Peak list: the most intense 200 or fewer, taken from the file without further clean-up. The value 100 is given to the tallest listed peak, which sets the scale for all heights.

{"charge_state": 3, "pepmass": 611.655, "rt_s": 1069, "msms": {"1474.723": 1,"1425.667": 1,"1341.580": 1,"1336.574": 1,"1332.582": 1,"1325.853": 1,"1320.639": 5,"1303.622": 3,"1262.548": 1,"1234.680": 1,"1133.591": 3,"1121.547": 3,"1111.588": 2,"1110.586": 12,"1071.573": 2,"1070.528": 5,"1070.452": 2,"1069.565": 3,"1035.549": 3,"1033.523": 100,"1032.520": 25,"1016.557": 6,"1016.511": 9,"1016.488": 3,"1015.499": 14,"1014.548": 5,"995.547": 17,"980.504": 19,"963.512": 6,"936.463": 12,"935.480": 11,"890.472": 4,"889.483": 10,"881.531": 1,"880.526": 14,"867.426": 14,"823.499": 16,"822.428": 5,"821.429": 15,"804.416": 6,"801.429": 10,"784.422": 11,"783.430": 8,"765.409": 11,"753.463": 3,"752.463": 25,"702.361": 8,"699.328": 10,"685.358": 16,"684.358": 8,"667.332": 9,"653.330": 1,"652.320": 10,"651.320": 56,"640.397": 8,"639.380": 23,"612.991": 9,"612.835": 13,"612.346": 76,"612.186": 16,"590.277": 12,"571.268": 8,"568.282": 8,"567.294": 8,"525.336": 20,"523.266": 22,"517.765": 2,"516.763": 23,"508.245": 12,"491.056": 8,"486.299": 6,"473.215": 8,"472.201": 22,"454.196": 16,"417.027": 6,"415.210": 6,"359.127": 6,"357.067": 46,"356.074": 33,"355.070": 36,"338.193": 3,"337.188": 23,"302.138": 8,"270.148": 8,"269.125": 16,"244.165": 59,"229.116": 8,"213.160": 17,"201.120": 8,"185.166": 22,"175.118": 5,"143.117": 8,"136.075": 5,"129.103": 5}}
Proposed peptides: {"IVSDVSTVPNGIQYQGR": "secure, 99%"}
Modifications: none
Molecular formula: C79H129N23O27
Calculated monoisotopic mass: 1831.9428 Da
Explained intensity: 26%
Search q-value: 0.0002
Peak assignments:
| m/z | ion |
|---|---|
| 175.118 | y1 |
| 523.266 | y4 |
| 651.320 | y5 |
| 821.429 | y7 |
| 935.480 | y8 |
| 1032.520 | y9 |
| 516.763 | y9++ |
| 213.160 | b2 |
| 415.210 | b4 |
| 702.361 | b7 |
| 801.429 | b8 |
| 1069.565 | b11 |
| 1015.499 | y9-NH3 |
| 508.245 | y9-NH3++ |
| 684.358 | b7-H2O |
| 783.430 | b8-H2O |
| 185.166 | a2 |
| 269.125 | PNG internal |
| 136.075 | immonium Y |
| 652.320 | y5 iso1 |
| 822.428 | y7 iso1 |
| 1016.511 | y9-NH3 iso1 |
Looks chimeric with: LDDGALNPAIPK (2+, m/z 612.33): b2 229.116, y2 244.165, b5 472.201, y5 525.336, y6 639.380, b7 699.328, y7 752.463, y8 823.499, y9 880.526, b10 980.504, y10 995.547

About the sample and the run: Sample details: organism: Schwanniomyces etchellsii; strain: CECT 11406; material: yeast cells. The digesting enzyme was trypsin. Instrument: TripleTOF 6600+.